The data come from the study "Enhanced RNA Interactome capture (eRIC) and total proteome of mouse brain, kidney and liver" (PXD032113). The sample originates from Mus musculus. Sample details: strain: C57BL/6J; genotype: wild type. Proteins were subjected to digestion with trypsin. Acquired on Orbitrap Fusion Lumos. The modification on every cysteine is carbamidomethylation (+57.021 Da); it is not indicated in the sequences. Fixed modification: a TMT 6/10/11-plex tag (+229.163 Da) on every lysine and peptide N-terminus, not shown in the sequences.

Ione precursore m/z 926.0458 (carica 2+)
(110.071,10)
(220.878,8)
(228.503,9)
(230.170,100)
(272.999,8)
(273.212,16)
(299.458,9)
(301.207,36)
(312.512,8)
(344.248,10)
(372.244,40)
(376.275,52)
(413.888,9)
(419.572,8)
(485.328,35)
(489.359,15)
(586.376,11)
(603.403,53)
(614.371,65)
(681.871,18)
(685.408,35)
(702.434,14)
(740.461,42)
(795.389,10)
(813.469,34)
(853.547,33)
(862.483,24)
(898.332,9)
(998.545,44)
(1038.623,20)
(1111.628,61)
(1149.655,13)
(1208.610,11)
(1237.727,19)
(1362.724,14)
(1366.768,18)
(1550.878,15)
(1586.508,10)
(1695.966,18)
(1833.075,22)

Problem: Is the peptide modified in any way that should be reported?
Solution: No modification to report.

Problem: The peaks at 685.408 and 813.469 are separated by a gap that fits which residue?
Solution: The match is glutamine (Q): gap 128.061, residue mass 128.059.

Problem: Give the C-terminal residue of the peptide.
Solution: K (lysine).

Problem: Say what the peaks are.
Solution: y1 +K at 376.275 | y2 +I at 489.359 | y3 +N at 603.403 | y4 +H at 740.461 | y5 +L at 853.547 | y7 +NA at 1038.623 | y9 +AQ at 1237.727 | y10 +E at 1366.768 | y12 +AL at 1550.878 | b1 +A at 301.207 | b2 +A at 372.244 | b3 +L at 485.328 | b4 +E at 614.371 | b5 +A at 685.408 | b6 +Q at 813.469 | b8 +NA at 998.545 | b9 +L at 1111.628 | b11 +HN at 1362.724 | b11 2+ at 681.871 | y3-NH3 at 586.376 | y8-NH3 at 1149.655 | a1 at 273.212 | a2 at 344.248 | Imm-H at 110.071 | whole tag at 230.170

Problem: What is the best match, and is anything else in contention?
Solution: AALEAQNALHNIK (0.99)

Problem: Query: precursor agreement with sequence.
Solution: The computed m/z is 926.0463; the error is therefore -0.5 ppm.

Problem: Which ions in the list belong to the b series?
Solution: b1, b2, b3, b4, b5, b6, b8, b9 and b11.

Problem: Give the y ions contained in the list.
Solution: y1, y2, y3, y4, y5, y7, y9, y10 and y12.

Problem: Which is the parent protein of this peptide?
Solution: CUGBP Elav-like family member 2 (Celf2, Q9Z0H4), residues 95 to 107.